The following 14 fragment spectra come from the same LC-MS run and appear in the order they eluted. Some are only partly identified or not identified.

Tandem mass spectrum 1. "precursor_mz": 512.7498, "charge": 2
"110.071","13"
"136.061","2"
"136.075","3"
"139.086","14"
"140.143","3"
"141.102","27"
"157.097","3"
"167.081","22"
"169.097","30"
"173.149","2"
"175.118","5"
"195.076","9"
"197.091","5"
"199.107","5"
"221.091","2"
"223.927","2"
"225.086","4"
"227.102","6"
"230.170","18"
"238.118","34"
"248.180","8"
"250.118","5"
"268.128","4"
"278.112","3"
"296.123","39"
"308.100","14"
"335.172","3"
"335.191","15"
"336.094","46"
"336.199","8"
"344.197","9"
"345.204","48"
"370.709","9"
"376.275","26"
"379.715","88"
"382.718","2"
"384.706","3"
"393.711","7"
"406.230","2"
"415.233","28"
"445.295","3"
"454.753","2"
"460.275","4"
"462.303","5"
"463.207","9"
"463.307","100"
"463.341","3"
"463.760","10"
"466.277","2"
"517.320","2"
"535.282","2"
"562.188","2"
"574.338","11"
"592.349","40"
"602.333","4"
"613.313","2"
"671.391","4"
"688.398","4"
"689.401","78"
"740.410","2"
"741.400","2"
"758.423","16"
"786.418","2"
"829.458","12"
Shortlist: no reliable match

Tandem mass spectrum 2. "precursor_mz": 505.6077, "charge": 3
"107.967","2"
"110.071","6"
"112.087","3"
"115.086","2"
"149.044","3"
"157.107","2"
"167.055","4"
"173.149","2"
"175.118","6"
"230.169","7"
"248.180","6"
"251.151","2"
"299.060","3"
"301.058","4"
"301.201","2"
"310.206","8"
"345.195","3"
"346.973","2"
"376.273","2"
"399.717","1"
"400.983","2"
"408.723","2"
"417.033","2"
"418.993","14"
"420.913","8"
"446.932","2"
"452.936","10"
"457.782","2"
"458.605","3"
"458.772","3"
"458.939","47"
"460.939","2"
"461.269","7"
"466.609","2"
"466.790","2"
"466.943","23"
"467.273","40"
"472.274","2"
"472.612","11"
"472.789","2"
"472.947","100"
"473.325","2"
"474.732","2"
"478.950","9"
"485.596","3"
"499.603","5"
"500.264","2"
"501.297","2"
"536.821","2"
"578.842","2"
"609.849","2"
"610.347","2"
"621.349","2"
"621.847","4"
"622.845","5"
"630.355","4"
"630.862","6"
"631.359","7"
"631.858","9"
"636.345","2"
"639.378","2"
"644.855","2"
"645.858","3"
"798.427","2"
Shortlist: unidentified

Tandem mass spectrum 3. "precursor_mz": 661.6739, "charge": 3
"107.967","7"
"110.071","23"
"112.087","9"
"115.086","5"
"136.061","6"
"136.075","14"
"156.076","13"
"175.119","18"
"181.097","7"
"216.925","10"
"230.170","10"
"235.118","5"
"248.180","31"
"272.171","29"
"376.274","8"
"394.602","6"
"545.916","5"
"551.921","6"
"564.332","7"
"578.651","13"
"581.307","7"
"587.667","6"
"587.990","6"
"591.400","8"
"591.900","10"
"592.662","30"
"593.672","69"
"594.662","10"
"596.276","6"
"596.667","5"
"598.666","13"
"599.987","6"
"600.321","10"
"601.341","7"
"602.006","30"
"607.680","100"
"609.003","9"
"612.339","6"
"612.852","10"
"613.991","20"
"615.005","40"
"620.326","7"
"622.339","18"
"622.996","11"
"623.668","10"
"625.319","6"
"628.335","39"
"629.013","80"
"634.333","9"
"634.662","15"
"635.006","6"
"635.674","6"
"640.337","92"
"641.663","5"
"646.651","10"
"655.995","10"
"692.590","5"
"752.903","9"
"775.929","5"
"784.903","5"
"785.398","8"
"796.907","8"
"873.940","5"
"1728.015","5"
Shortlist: none found

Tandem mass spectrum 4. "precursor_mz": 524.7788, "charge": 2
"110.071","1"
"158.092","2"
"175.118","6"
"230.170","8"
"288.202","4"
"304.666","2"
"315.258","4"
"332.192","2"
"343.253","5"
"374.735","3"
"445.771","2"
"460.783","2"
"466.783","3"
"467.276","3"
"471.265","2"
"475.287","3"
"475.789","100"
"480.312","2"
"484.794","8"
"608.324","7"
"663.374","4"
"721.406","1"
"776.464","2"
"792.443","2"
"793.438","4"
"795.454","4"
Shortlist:
#1 [TMT6plex]-IHGGS[Phospho]LR, probability 75%
Fragment annotation: parent-H3PO4²⁺ at 475.79, cleaved tag at 230.17, y6-H3PO4 at 608.32, y1 at 175.12, b1 at 343.25, y2 at 288.20, a1 at 315.26, b5-H3PO4 at 663.37, y5-H3PO4 at 471.27, b2 at 480.31, b6-H3PO4 at 776.46, b5-H3PO4²⁺ at 332.19, y6-H3PO4²⁺ at 304.67, y1-NH3 at 158.09, immonium H at 110.07

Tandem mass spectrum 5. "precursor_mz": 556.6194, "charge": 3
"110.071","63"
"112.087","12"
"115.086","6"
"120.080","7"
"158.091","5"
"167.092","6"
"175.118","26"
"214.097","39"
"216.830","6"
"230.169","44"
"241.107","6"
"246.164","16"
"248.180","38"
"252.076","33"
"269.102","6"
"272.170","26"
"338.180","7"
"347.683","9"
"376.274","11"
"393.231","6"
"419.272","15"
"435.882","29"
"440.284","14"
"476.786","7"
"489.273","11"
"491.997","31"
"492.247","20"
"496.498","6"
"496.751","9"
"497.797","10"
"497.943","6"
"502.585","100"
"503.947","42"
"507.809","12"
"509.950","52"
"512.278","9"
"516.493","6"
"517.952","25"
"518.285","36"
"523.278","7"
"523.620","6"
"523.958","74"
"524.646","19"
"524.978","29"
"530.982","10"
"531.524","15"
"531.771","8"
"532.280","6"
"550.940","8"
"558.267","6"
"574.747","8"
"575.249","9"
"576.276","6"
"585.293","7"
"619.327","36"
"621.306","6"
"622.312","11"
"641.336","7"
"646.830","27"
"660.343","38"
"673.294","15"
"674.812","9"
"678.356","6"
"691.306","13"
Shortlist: none found

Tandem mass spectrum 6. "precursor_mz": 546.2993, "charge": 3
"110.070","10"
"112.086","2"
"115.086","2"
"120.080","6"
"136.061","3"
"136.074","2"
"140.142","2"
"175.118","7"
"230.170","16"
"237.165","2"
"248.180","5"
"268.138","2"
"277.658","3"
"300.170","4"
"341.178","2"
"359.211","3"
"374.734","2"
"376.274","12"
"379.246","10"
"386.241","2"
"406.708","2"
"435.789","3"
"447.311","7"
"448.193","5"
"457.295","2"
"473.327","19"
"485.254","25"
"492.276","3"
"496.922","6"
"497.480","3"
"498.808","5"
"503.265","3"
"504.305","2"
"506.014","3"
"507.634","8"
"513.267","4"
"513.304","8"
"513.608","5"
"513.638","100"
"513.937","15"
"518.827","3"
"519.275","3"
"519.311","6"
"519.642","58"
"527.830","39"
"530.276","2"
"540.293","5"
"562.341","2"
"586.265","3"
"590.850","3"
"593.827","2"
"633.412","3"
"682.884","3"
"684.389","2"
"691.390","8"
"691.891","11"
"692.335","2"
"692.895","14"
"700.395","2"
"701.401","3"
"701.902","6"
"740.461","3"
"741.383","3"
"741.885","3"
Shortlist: not identified

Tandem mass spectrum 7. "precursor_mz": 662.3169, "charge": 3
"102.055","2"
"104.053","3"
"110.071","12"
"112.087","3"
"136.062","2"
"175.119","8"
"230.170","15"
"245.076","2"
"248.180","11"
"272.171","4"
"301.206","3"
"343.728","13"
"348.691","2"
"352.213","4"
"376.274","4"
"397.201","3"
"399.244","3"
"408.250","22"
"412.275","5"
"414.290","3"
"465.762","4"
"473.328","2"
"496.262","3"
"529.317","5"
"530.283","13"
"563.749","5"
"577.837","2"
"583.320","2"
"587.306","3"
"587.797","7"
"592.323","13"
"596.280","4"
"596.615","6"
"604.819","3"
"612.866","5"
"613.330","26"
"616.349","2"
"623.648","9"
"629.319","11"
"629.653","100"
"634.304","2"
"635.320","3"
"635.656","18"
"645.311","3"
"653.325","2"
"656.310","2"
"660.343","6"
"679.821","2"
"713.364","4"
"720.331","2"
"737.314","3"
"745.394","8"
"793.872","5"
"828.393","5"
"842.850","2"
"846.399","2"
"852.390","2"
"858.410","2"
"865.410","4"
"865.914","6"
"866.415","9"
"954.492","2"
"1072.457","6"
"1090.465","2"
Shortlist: no confident match

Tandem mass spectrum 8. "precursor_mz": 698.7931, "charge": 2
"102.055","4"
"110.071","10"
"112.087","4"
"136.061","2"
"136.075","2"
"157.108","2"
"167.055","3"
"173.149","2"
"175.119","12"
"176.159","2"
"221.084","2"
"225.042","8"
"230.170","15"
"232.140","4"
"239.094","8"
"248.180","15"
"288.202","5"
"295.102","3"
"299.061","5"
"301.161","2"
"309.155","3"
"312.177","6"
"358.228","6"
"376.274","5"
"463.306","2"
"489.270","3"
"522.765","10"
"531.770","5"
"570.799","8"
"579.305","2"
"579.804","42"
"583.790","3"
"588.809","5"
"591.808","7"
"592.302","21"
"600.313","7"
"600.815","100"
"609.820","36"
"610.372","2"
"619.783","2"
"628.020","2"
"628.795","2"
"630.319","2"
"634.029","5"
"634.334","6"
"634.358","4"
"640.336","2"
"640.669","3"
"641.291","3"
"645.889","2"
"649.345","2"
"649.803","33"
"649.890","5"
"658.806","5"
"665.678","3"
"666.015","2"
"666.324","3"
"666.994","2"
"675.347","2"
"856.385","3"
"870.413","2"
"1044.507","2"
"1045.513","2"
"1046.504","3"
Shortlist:
#1 [TMT6plex]-QMWS[Phospho]RS[Phospho]GR, probability 80%
Fragment annotation: parent-H3PO4²⁺ at 649.80, cleaved tag at 230.17, y1 at 175.12, b1 at 358.23, immonium R-NH3 at 112.09, y2 at 232.14, b2 at 489.27, y3-H3PO4 at 301.16, y1-H2O at 157.11, b3 at 675.35

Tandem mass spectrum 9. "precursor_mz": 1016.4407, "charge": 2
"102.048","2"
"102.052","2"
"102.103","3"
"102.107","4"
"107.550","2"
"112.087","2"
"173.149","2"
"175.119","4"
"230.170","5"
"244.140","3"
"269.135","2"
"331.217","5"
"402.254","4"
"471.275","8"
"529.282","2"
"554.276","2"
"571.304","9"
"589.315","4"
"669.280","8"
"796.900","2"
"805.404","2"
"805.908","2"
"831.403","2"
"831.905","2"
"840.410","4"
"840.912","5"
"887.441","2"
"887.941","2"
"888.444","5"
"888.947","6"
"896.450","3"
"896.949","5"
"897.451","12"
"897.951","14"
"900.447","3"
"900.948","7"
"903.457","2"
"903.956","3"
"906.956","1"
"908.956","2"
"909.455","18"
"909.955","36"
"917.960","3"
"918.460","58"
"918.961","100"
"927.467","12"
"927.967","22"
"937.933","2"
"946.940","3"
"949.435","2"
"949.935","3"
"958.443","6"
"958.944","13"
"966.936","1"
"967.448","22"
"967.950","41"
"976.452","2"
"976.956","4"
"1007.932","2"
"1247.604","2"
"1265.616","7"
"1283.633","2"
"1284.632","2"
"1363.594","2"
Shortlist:
#1 [TMT6plex]-TAS[Phospho]GSSITSFDGNRS[Phospho]R, probability 50%
#2 [TMT6plex]-TASGS[Phospho]SITSFDGNRS[Phospho]R, probability 20%
#3 [TMT6plex]-TASGSS[Phospho]ITSFDGNRS[Phospho]R, probability 10%
#4 [TMT6plex]-TASGSSITS[Phospho]FDGNRS[Phospho]R, probability 5%
Fragment annotation (best match): parent-H3PO4²⁺ M+1 at 967.95, parent-H3PO4²⁺ at 967.45, y5-H3PO4 at 571.30, y5 at 669.28, b3-H3PO4 at 471.28, b11-H3PO4 at 1265.62, cleaved tag at 230.17, b1 at 331.22, b2 at 402.25, y1 at 175.12, y2-H3PO4 at 244.14, b11 at 1363.59, b14-H3PO4²⁺ at 796.90, parent-NH3²⁺ at 1007.93, immonium R-NH3 at 112.09

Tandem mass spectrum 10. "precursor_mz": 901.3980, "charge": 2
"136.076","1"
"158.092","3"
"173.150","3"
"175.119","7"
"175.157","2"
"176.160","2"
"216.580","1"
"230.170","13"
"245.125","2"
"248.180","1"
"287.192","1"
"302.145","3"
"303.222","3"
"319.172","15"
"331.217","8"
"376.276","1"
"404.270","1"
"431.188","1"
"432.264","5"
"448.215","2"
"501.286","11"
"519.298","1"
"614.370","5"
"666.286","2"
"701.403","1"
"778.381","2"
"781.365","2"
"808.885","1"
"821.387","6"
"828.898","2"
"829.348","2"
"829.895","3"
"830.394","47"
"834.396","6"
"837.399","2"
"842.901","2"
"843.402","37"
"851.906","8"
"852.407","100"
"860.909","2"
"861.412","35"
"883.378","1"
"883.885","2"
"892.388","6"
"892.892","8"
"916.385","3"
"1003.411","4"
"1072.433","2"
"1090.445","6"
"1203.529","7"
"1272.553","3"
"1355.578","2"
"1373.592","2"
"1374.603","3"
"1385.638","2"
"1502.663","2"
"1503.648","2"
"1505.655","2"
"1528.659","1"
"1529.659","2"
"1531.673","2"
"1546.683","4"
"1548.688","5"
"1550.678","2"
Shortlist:
#1 [TMT6plex]-TTS[Phospho]LSSSYSMEGSR, probability 99%
Fragment annotation: parent-H3PO4²⁺ at 852.41, y3 at 319.17, cleaved tag at 230.17, b3-H3PO4 at 501.29, b1 at 331.22, parent-H2O²⁺ M+1 at 892.89, y11 at 1203.53, y1 at 175.12, y10 at 1090.45, parent-H2O²⁺ at 892.39, b2 at 432.26, b4-H3PO4 at 614.37, y9 at 1003.41, y3-NH3 at 302.15, y13-H3PO4 M+1 at 1374.60, a1 at 303.22, y12-H3PO4 at 1272.55, y1-NH3 at 158.09, y8 at 916.39, y10-H2O at 1072.43, y6 at 666.29, y13-H3PO4 at 1373.59, y7 at 829.35, y4 at 448.22, b11-H3PO4 at 1385.64, b5-H2O at 781.37, y2-NH3 at 245.13, y4-NH3 at 431.19, a2 at 404.27, immonium Y at 136.08, b5-H3PO4 at 701.40

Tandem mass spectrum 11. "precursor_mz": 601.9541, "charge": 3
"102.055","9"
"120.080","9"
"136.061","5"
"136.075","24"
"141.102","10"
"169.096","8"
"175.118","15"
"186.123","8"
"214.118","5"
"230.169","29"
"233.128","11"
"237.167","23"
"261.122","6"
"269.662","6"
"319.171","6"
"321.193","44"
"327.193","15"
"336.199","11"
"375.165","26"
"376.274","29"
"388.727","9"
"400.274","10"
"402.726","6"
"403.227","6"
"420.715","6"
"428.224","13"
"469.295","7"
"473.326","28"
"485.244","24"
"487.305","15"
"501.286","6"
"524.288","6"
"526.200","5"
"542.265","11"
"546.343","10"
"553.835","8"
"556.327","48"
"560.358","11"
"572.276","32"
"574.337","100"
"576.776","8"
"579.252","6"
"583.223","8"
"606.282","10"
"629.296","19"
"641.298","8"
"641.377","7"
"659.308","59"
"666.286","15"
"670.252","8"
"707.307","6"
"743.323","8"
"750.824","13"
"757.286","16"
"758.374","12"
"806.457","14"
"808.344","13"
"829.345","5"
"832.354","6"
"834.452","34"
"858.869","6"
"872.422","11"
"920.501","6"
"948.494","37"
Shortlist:
#1 [TMT6plex]-GISSPYNVSSGPSS[Phospho]R, probability 75%
#2 [TMT6plex]-GISSPYNVSSGPS[Phospho]SR, probability 25%
Fragment annotation (best match): b4 at 574.34, y7-H3PO4 at 659.31, b4-H2O at 556.33, b7 at 948.49, b6 at 834.45, y6-H3PO4 at 572.28, cleaved tag at 230.17, internal PYN at 375.17, immonium Y at 136.08, y5-H3PO4 at 485.24, y7 at 757.29, b3 at 487.31, y1 at 175.12, a6 at 806.46, y4-H3PO4 at 428.22, y14-NH3²⁺ at 750.82, y8-H3PO4 at 758.37, y9-H3PO4 at 872.42, internal PY-CO at 233.13, b2 at 400.27, a4 at 546.34, y6 at 670.25, internal NV-CO at 186.12, y5 at 583.22, b3-H2O at 469.30, a7 at 920.50, internal PY at 261.12, internal NV at 214.12, y4 at 526.20

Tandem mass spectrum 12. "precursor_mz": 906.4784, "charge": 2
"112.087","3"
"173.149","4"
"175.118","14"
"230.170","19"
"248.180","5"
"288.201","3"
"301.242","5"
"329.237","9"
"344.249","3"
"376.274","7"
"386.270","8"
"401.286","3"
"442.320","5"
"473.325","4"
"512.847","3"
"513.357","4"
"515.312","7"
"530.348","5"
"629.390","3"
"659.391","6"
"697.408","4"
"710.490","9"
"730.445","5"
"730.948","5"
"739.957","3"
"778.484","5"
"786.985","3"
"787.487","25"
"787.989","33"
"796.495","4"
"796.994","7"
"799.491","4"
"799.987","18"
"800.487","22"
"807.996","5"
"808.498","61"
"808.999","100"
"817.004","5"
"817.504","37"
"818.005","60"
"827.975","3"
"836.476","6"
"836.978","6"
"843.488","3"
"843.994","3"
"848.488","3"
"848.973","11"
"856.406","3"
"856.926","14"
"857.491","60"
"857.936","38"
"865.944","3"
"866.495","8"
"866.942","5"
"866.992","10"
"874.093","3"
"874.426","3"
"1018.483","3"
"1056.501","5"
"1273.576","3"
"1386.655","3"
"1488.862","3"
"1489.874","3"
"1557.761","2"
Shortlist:
#1 [TMT6plex]-REPS[Phospho]RS[Phospho]PVLILR, probability 80%
Fragment annotation: parent-H3PO4²⁺ at 857.49, cleaved tag at 230.17, y1 at 175.12, y6 at 710.49, b1 at 386.27, b2 at 515.31, immonium R-NH3 at 112.09, y3 at 401.29, y2 at 288.20

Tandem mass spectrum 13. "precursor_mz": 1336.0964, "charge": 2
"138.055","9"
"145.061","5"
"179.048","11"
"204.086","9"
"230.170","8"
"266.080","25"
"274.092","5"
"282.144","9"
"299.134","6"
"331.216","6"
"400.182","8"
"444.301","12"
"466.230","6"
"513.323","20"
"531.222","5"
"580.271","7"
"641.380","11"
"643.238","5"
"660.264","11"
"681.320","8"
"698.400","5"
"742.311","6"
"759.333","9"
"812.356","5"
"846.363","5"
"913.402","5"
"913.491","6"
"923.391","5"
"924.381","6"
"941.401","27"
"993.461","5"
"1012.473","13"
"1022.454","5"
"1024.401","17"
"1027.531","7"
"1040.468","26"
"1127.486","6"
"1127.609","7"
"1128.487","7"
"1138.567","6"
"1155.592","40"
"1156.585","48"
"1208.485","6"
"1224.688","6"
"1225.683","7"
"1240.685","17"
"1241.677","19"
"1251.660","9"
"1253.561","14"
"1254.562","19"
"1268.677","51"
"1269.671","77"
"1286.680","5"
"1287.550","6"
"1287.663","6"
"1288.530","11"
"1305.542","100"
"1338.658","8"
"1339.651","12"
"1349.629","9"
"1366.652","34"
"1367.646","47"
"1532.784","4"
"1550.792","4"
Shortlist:
#1 [TMT6plex]-TLS[Phospho]QGSQGGQLPPSPSNTMEVSC[Carbamidomethyl], probability 85%
#2 [TMT6plex]-TLSQGS[Phospho]QGGQLPPSPSNTMEVSC[Carbamidomethyl], probability 10%
Fragment annotation (best match): y12 at 1305.54, b11-H3PO4 M+1 at 1269.67, b11-H3PO4 at 1268.68, b11 M+1 at 1367.65, b10-H3PO4 at 1155.59, b11 at 1366.65, y2 at 266.08, b3-H3PO4 at 513.32, b10 M+1 at 1254.56, y9 at 1024.40, b10 at 1253.56, a11 M+1 at 1339.65, b2 at 444.30, y1 at 179.05, internal PSNTME at 660.26, b4-H3PO4 at 641.38, b11-NH3 at 1349.63, internal PPS at 282.14, a11 at 1338.66, internal PSNT at 400.18, cleaved tag at 230.17, internal PPSPSN at 580.27, b9-H3PO4 at 1027.53, b7-H3PO4 at 913.49, y11 at 1208.49, internal PSN at 299.13, b1 at 331.22, internal PPSPS at 466.23, b5-H3PO4 at 698.40, internal GS at 145.06, b7-H2O at 993.46, internal PSNTM at 531.22

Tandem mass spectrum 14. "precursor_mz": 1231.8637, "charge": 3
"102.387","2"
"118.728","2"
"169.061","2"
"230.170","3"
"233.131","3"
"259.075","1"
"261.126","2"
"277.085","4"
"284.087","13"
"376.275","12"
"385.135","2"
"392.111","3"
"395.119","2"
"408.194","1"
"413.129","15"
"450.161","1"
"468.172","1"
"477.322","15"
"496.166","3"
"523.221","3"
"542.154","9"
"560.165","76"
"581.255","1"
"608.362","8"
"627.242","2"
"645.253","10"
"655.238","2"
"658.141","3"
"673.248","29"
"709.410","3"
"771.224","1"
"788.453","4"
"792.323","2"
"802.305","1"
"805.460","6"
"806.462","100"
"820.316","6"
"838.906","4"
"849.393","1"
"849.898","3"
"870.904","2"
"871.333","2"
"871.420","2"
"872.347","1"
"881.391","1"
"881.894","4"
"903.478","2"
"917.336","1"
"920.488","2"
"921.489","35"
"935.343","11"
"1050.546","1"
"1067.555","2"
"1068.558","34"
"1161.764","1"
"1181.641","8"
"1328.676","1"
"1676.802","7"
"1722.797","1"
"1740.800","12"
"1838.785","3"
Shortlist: no reliable match

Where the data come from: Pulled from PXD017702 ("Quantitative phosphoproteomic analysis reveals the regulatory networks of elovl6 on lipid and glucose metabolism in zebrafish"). Sampled organism(s): Danio rerio. Sample details: material: liver; extract: IMAC phosphopeptide enrichment; tmt mix: wild type and elovl6 knockout livers. Proteins were digested with trypsin. Spectra were recorded on Q Exactive Plus using HCD fragmentation.